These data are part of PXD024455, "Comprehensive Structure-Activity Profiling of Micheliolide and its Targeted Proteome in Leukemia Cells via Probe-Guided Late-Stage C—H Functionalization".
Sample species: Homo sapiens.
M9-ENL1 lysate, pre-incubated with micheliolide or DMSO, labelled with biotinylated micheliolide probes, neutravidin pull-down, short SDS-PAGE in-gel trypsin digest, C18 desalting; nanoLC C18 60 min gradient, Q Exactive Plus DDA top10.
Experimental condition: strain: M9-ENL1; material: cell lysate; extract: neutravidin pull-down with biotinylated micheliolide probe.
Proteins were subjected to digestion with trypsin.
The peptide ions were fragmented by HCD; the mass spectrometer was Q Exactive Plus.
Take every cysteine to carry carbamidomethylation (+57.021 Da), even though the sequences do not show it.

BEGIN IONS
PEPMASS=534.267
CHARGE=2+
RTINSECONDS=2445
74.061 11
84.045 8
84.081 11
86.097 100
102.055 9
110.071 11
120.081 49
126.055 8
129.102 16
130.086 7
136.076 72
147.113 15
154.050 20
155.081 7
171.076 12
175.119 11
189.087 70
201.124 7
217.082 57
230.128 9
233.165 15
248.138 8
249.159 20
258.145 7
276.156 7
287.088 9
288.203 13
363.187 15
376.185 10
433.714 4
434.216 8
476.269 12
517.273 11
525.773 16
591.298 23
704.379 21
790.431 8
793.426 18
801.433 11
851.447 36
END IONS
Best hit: SEFIDLSEK
How sure: confident
Formula: C47H74N10O18
Theoretical neutral mass: 1066.5183 Da
Intensity explained: 63%
Bonds covered: 7 of 8
From protein: DNA-directed RNA polymerase I subunit RPA2 (POLR1B, Q9H9Y6)
Position in protein: 776-784
Organism: Homo sapiens
Residues the ladder does not order: S1-E2
What each peak is: 84.045: imm E-H2O, 84.081: imm K-NH3, 86.097: imm L/I, 102.055: imm E, 120.081: imm F, 129.102: y1-H2O+, 130.086: y1-NH3+, 147.113: y1+, 189.087: a2+, 201.124: internal LS, 217.082: b2+, 230.128: y4-NH3++, 258.145: y2-H2O+, 276.156: y2+, 363.187: y3+, 376.185: internal FID, 476.269: y4+, 591.298: y5+, 704.379: y6+, 851.447: y7+